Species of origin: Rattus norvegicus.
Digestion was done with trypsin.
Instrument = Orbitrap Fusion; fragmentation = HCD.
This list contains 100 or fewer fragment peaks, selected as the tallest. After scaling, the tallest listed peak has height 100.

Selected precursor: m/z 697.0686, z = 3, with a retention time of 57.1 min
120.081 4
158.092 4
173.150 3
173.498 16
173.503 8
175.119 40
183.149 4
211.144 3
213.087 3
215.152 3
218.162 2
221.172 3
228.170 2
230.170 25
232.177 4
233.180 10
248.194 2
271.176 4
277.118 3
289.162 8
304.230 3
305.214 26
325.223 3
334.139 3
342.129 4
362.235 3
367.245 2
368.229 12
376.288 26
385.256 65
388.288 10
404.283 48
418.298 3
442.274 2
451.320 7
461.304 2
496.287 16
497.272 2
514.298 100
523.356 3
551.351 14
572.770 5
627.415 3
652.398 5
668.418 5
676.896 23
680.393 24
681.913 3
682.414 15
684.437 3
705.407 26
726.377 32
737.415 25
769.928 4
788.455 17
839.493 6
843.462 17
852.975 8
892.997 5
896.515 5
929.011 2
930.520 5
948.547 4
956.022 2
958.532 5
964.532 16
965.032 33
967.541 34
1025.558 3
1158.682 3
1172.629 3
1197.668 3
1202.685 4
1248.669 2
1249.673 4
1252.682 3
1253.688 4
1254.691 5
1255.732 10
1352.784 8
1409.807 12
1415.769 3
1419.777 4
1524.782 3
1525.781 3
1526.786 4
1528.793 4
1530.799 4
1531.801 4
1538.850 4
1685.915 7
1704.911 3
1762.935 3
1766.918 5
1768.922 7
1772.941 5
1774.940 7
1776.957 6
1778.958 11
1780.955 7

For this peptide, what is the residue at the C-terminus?
The residue is arginine (R).

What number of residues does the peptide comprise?
Residue count: 13.

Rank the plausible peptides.
[TMTpro]-VFEGPPK[TMTpro]PDEPLR (99%)

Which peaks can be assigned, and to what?
514.298 y4
385.256 y3
404.283 b1
175.119 y1
726.377 y6
376.288 a1
305.214 cleaved tag
705.407 y10^2
737.415 b4
680.393 b3
676.896 y9^2
843.462 y12^2
788.455 b9^2
496.287 y4-H2O
682.414 b7^2
551.351 b2
368.229 y3-NH3
1409.807 y10
1255.732 y8
852.975 b10^2
1352.784 y9
1685.915 y12
839.493 internal PPK[TMTpro]PD
892.997 b11-NH3^2
652.398 a3
158.092 y1-NH3
271.176 y2-NH3
769.928 y11^2
1538.850 y11
183.149 internal PL-CO
120.081 immonium F
342.129 internal PDE
334.139 internal FEG
277.118 internal FE
213.087 internal PD
523.356 a2
684.437 internal GPPK[TMTpro]
627.415 internal PPK[TMTpro]
211.144 internal PL
1158.682 y7
367.245 y3-H2O
497.272 y4-NH3